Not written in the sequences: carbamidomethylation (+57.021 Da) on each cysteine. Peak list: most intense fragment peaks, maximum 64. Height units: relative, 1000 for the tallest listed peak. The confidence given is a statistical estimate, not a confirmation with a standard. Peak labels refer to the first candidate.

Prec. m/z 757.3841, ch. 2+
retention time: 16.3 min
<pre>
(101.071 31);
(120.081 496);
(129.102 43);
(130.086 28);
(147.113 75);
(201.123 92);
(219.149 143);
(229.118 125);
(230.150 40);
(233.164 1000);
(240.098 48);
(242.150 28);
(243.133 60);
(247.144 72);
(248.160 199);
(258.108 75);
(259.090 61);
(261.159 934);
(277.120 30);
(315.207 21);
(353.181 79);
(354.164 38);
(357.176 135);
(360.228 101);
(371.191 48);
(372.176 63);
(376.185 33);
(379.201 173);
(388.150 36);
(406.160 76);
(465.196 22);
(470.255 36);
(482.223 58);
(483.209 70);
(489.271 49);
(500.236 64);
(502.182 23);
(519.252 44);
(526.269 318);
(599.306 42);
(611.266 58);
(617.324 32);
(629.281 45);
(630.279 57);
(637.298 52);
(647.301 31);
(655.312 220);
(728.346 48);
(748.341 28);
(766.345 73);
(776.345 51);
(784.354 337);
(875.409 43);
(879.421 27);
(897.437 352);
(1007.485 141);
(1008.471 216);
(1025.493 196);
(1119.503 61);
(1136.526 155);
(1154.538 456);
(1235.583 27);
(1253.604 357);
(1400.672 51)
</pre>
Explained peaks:
| m/z | ion |
|---|---|
| 147.113 | y(1) |
| 248.160 | y(2) |
| 379.201 | y(3) |
| 526.269 | y(4) |
| 655.312 | y(5) |
| 784.354 | y(6) |
| 897.437 | y(7) |
| 1025.493 | y(8) |
| 1154.538 | y(9) |
| 1253.604 | y(10) |
| 1400.672 | y(11) |
| 261.159 | b(2) |
| 360.228 | b(3) |
| 489.271 | b(4) |
| 617.324 | b(5) |
| 129.102 | y(1)-H2O |
| 130.086 | y(1)-NH3 |
| 230.150 | y(2)-H2O |
| 637.298 | y(5)-H2O |
| 766.345 | y(6)-H2O |
| 879.421 | y(7)-H2O |
| 1007.485 | y(8)-H2O |
| 1008.471 | y(8)-NH3 |
| 1136.526 | y(9)-H2O |
| 233.164 | a(2) |
| 201.123 | int. VE-CO |
| 219.149 | int. FV-CO |
| 229.118 | int. VE |
| 240.098 | int. EQ-H2O |
| 242.150 | int. QL |
| 243.133 | int. LE |
| 247.144 | int. FV |
| 258.108 | int. EQ |
| 259.090 | int. EE |
| 277.120 | int. EF |
| 353.181 | int. EQL-H2O |
| 354.164 | int. LEE-H2O |
| 357.176 | int. VEQ |
| 371.191 | int. EQL |
| 372.176 | int. LEE |
| 376.185 | int. FVE |
| 388.150 | int. EEF-H2O |
| 406.160 | int. EEF |
| 500.236 | int. EQLE |
| 101.071 | immonium Q |
| 120.081 | immonium F |
Best hit: LFVEQLEEFMTK
ID confidence: 99%
Modified residues: none
Chemical formula: C70H108N14O21S
Precursor mass error: +0.2 ppm
Cleavages seen: 11 of 11
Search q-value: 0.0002
Neutral mass: 1512.754 Da
Residues whose order the peaks leave open: none

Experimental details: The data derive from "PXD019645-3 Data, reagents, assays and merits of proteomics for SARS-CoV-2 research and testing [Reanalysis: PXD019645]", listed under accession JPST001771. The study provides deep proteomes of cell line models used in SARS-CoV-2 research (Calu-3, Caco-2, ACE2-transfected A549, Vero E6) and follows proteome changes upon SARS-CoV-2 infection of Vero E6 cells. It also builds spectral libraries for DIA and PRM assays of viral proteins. Sample conditions: material: cells. Digestion of the proteins employed trypsin. The spectra were recorded on Orbitrap Fusion Lumos.